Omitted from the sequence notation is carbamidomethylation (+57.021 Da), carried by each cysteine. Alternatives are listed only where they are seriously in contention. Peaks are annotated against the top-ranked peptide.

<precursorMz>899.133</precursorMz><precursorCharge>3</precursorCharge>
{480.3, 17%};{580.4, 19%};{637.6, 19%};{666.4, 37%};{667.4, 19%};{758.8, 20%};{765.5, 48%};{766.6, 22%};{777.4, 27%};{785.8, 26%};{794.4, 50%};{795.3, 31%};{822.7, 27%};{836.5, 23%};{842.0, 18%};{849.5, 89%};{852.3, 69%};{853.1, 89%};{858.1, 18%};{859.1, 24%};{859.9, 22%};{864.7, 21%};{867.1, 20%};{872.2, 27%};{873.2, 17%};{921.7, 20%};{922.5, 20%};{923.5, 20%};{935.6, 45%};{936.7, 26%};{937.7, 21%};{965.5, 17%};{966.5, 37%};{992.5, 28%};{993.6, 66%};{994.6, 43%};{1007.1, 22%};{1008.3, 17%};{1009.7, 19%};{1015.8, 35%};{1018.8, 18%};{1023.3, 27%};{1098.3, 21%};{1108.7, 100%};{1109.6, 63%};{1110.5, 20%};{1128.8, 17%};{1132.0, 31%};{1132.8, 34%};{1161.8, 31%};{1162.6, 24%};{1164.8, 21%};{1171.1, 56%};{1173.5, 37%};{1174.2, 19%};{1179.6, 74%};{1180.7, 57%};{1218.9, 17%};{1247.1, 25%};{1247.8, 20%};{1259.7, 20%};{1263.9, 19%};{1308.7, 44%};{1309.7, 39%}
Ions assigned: 480.3 y4 | 666.4 y5 | 794.4 y6 | 993.6 y8 | 1179.6 y10 | 1308.7 y11 | 765.5 b8 | 822.7 b9 | 935.6 b10 | 992.5 b11 | 1015.8 b21^2+ | 1173.5 b23^2+ | 1247.1 b24^2+ | 777.4 y6-NH3 | 852.3 b18^2+ or y15^2+ | 1108.7 y9 or b22^2+ | 667.4 y5 isotope | 766.6 b8 isotope | 795.3 y6 isotope | 936.7 b10 isotope | 994.6 y8 isotope | 1180.7 y10 isotope | 1309.7 y11 isotope
Top candidate: AVGKPAQLGLGPQGLEADAQQWEFGK
Certainty: 0.99
Molecular formula: C121H187N33O37
Matched intensity: 47%
Backbone bonds with an ion: 12 of 25
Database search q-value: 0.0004
Organism: Rattus norvegicus
Neutral mass: 2694.377 Da
Residues whose order the peaks leave open: A1-L8, P12-L15, A17-D18, A19-Q20, G25-K26

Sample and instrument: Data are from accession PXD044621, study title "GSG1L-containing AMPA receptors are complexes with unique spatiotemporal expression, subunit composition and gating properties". The origin of the sample is Rattus norvegicus. The study characterises AMPA receptor complexes containing the auxiliary subunit GSG1L in rat brain. GSG1L-containing complexes were affinity purified from solubilized brain membranes of wild-type rats with three anti-GSG1L antibodies, with GSG1L knockout brain as negative control, and co-purified proteins were quantified by LC-MS/MS. Sample details: material: brain membranes; extract: affinity purified protein complexes, in-gel tryptic digest. Peptides were generated by digestion with trypsin. Acquired on LTQ Orbitrap Elite. Fragments were measured at unit resolution, so match them within 0.5 m/z.